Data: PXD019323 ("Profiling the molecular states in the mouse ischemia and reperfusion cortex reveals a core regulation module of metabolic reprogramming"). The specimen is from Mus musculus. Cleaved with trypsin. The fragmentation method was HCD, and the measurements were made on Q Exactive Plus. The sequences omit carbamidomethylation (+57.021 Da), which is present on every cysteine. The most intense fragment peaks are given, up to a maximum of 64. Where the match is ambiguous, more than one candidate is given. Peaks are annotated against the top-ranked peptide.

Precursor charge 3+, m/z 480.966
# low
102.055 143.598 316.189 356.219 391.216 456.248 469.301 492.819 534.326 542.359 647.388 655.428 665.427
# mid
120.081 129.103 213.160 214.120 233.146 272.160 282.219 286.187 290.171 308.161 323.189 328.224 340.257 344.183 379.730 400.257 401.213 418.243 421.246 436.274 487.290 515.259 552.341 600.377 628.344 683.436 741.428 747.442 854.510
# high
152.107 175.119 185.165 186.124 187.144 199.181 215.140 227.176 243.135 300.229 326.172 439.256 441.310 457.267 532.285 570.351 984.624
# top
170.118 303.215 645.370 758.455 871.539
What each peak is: E immonium = 102.06; y2-NH3 2+ = 143.60; y1 = 175.12; internal LL-CO = 199.18; a2 = 215.14; internal LL = 227.18; b2 = 243.14; y2-NH3 = 286.19; internal K[hydroxyisobutyryl]L-CO = 300.23; y2 = 303.22; internal EK[hydroxyisobutyryl]-CO = 316.19; y5 2+ = 323.19; internal EK[hydroxyisobutyryl]-H2O = 326.17; internal K[hydroxyisobutyryl]L = 328.22; internal EK[hydroxyisobutyryl] = 344.18; y6 2+ = 379.73; y9 3+ = 400.26; y3-NH3 = 401.21; y3 = 418.24; y7 2+ = 436.27; b3-H2O = 439.26; internal K[hydroxyisobutyryl]LL = 441.31; internal LLND = 456.25; b3 = 457.27; y8 2+ = 492.82; y4-NH3 = 515.26; y4 = 532.29; a4 = 542.36; b4-H2O = 552.34; b4 = 570.35; y5-NH3 = 628.34; y5 = 645.37; b5-H2O = 665.43; b5 = 683.44; y6-NH3 = 741.43; y6 = 758.46; y7-NH3 = 854.51; y7 = 871.54; y8 = 984.62
Rank 1: LEK[hydroxyisobutyryl]LLLLNDKR
P(correct): 90%
Next best: -
Modified residues: hydroxyisobutyrylation on K3
Chemical formula: C65H117N17O19
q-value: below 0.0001